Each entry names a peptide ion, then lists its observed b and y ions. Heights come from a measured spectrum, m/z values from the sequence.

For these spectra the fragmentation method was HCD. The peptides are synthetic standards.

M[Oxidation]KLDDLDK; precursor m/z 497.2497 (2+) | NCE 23
	147.11; 360 "y1"
	262.14; 230 "y2"
	276.14; 300 "b2"
	375.22; 450 "y3"
	389.22; 200 "b3"
	490.25; 280 "y4"
	504.25; 230 "b4"
	605.28; 390 "y5"
	619.28; 380 "b5"
	718.36; 999 "y6"
	732.36; 70 "b6"
	846.46; 150 "y7"
	847.39; 410 "b7"

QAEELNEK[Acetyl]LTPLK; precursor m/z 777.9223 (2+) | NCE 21
	147.11; 120 "y1"
	200.10; 200 "b2"
	329.15; 120 "b3"
	357.25; 999 "y3"
	458.19; 90 "b4"
	458.30; 639 "y4"
	549.33; 20 "y9^2"
	571.27; 90 "b5"
	571.38; 170 "y5"
	613.85; 60 "y10^2"
	678.37; 90 "y11^2"
	685.32; 30 "b6"
	741.49; 200 "y6"
	814.36; 80 "b7"
	870.53; 200 "y7"
	984.57; 629 "y8"
	1097.66; 330 "y9"
	1198.59; 220 "b10"
	1226.70; 250 "y10"
	1355.74; 320 "y11"
	1408.73; 70 "b12"
	1426.78; 50 "y12"

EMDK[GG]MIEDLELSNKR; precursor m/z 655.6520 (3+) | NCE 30
	175.12; 220 "y1"
	252.65; 60 "y4^2"
	261.09; 60 "b2"
	303.21; 40 "y2"
	309.19; 250 "y5^2"
	373.71; 140 "y6^2"
	417.26; 150 "y3"
	430.25; 280 "y7^2"
	487.77; 200 "y8^2"
	504.29; 749 "y4"
	552.29; 519 "y9^2"
	608.83; 529 "y10^2"
	617.37; 999 "y5"
	674.35; 939 "y11^2"
	731.33; 430 "b11^2"
	746.42; 819 "y6"
	795.42; 220 "y12^2"
	852.93; 460 "y13^2"
	859.50; 210 "y7"
	862.38; 50 "b6"
	918.45; 50 "y14^2"
	974.53; 300 "y8"
	1103.57; 260 "y9"
	1106.45; 70 "b8"
	1216.65; 70 "y10"
	1347.69; 80 "y11"

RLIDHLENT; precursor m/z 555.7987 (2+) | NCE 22
	120.07; 20 "y1"
	234.11; 170 "y2"
	318.18; 60 "b5^2"
	363.15; 100 "y3"
	374.73; 90 "b6^2"
	383.28; 50 "b3"
	439.25; 599 "b7^2"
	476.24; 40 "y4"
	496.27; 999 "b8^2"
	498.30; 100 "b4"
	613.29; 50 "y5"
	635.36; 150 "b5"
	728.32; 30 "y6"
	748.45; 180 "b6"
	877.49; 160 "b7"

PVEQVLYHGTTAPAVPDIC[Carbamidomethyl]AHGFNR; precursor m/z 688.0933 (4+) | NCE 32
	175.12; 50 "y1"
	197.13; 270 "b2"
	289.16; 20 "y2"
	315.66; 60 "y5^2"
	326.17; 200 "b3"
	351.18; 30 "y6^2"
	431.19; 90 "y7^2"
	436.23; 20 "y3"
	454.23; 100 "b4"
	483.76; 60 "b8^2"
	485.24; 60 "y13^3"
	487.73; 190 "y8^2"
	493.25; 220 "y4"
	512.27; 60 "b9^2"
	545.25; 40 "y9^2"
	553.30; 70 "b5"
	562.79; 70 "b10^2"
	593.77; 999 "y10^2"
	595.29; 70 "y17^3"
	613.31; 80 "b11^2"
	630.31; 220 "y5"
	640.98; 30 "y18^3"
	643.31; 140 "y11^2"
	648.83; 90 "b12^2"
	666.38; 60 "b6"
	678.83; 20 "y12^2"
	697.36; 30 "b13^2"
	701.35; 170 "y6"
	727.35; 250 "y13^2"
	732.88; 120 "b14^2"
	733.03; 20 "y20^3"
	762.87; 40 "y14^2"
	766.05; 10 "y21^3"
	782.41; 30 "b15^2"
	808.73; 20 "y22^3"
	813.40; 20 "y15^2"
	829.45; 50 "b7"
	851.75; 50 "y23^3"
	861.38; 230 "y7"
	884.77; 10 "y24^3"
	892.43; 30 "y17^2"
	960.96; 40 "y18^2"
	966.50; 30 "b8"
	974.46; 120 "y8"
	1023.53; 10 "b9"
	1089.49; 90 "y9"
	1124.57; 20 "b10"
	1186.54; 749 "y10"
	1225.62; 20 "b11"
	1285.61; 30 "y11"
	1296.66; 60 "b12"
	1356.65; 20 "y12"
	1453.70; 60 "y13"
	1464.75; 20 "b14"
	1563.82; 20 "b15"

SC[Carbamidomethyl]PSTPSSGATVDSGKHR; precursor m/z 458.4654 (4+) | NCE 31
	175.12; 260 "y1"
	248.07; 789 "b2"
	249.15; 20 "y4^2"
	292.67; 310 "y5^2"
	312.18; 270 "y2"
	345.12; 60 "b3"
	350.18; 150 "y6^2"
	372.19; 20 "y11^3"
	399.71; 170 "y7^2"
	432.15; 20 "b4"
	433.55; 250 "y13^3"
	440.27; 60 "y3"
	450.24; 450 "y8^2"
	485.76; 190 "y9^2"
	497.29; 140 "y4"
	514.27; 519 "y10^2"
	533.20; 190 "b5"
	557.78; 529 "y11^2"
	584.33; 509 "y5"
	601.30; 390 "y12^2"
	649.83; 330 "y13^2"
	699.35; 999 "y6"
	700.35; 320 "y14^2"
	798.42; 330 "y7"
	899.47; 260 "y8"
	970.51; 60 "y9"
	1027.53; 50 "y10"
	1114.56; 20 "y11"
	1201.59; 20 "y12"

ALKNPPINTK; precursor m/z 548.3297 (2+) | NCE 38
	147.11; 100 "y1"
	185.13; 60 "b2"
	248.16; 50 "y2"
	313.22; 20 "b3"
	335.20; 40 "y6^2"
	362.20; 120 "y3"
	427.27; 140 "b4"
	456.27; 30 "y8^2"
	475.29; 20 "y4"
	572.34; 210 "y5"
	669.39; 999 "y6"
	783.44; 180 "y7"
	911.53; 40 "y8"

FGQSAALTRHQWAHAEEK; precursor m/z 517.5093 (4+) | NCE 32
	147.11; 150 "y1"
	205.10; 280 "b2"
	276.16; 190 "y2"
	307.15; 50 "y5^2"
	333.16; 90 "b3"
	405.20; 20 "y3"
	464.90; 40 "y11^3"
	476.24; 190 "y4"
	491.22; 90 "b5"
	499.74; 50 "y8^2"
	502.59; 80 "y12^3"
	526.27; 210 "y13^3"
	549.95; 210 "y14^3"
	568.27; 40 "y9^2"
	578.96; 430 "y15^3"
	613.29; 220 "y5"
	640.65; 320 "y17^3"
	640.97; 170 "b17^3"
	646.32; 80 "y10^2"
	684.33; 170 "y6"
	696.84; 410 "y11^2"
	753.38; 480 "y12^2"
	788.90; 769 "y13^2"
	824.42; 470 "y14^2"
	867.94; 999 "y15^2"
	870.41; 180 "y7"
	998.47; 20 "y8"
	1135.53; 20 "y9"

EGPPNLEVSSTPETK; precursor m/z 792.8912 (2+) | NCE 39
	147.11; 120 "y1"
	187.07; 70 "b2"
	248.16; 579 "y2"
	284.12; 60 "b3"
	377.20; 50 "y3"
	381.18; 20 "b4"
	474.26; 999 "y4"
	575.30; 130 "y5"
	608.30; 10 "b6"
	651.33; 60 "y12^2"
	662.34; 110 "y6"
	699.86; 130 "y13^2"
	749.37; 280 "y7"
	848.44; 190 "y8"
	977.48; 130 "y9"
	1090.56; 70 "y10"
	1204.61; 60 "y11"
	1301.66; 100 "y12"